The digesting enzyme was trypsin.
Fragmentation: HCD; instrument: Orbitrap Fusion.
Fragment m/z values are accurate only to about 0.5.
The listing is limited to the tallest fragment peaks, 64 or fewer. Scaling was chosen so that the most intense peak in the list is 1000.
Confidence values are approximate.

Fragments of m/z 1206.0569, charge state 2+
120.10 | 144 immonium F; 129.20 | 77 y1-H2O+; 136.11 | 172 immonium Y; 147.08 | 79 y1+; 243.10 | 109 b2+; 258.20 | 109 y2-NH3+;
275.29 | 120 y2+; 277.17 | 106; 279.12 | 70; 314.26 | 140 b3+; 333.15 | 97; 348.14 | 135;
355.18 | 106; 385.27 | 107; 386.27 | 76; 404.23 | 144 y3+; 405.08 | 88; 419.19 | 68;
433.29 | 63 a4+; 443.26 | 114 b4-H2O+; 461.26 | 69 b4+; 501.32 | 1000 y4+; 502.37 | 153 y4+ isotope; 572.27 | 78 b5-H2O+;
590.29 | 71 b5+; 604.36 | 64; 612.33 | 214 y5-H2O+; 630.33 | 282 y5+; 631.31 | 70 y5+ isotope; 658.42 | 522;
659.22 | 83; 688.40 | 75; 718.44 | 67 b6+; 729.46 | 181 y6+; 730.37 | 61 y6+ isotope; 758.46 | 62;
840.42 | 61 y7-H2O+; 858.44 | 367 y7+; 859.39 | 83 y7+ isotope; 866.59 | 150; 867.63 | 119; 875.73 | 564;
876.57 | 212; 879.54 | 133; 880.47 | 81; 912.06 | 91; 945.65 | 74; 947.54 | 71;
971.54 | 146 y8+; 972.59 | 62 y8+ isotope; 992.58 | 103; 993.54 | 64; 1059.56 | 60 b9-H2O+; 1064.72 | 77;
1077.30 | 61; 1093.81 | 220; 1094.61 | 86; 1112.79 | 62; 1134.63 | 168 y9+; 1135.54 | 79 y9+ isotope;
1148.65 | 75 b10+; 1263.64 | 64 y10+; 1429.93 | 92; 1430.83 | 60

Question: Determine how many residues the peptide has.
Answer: The peptide is 20 residues long.

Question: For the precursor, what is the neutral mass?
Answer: (m/z − 1.00728) × 2 = 2410.099 Da.

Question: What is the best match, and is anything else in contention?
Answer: ELAFEQMNNAEYIEVEPEQK (very high)